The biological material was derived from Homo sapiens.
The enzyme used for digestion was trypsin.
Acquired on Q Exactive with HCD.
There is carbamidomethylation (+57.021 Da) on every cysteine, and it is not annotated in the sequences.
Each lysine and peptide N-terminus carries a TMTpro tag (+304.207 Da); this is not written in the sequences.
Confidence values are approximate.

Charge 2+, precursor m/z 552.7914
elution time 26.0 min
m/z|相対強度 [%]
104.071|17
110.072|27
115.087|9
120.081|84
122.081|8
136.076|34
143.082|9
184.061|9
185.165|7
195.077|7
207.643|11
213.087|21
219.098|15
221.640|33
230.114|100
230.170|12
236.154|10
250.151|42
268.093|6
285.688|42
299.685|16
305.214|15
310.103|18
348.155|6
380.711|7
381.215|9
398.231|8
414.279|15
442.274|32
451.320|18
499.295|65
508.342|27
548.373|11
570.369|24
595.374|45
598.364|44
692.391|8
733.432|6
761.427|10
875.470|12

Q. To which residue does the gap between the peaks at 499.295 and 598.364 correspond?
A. The peaks are 99.069 apart, matching valine (V) with residue mass 99.068.

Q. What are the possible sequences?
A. HGVYNPN 0.95

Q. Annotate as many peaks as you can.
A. {"230.114": "y2", "499.295": "b2", "598.364": "b3", "136.076": "immonium Y", "442.274": "b1", "110.072": "immonium H", "570.369": "a3", "213.087": "y2-NH3", "305.214": "whole tag", "414.279": "a1", "875.470": "b5", "761.427": "b4", "381.215": "b4++", "733.432": "a4"}

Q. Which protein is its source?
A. Malate dehydrogenase, mitochondrial (MDH2, P40926), residues 158 to 164.

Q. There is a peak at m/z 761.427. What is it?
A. The peak at m/z 761.427 belongs to b4, i.e. the first 4 residues (HGVY), charge 1+.

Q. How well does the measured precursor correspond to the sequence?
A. The calculated m/z comes out at 552.7915, for an error of -0.2 ppm.

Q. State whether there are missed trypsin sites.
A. Missed sites: 0.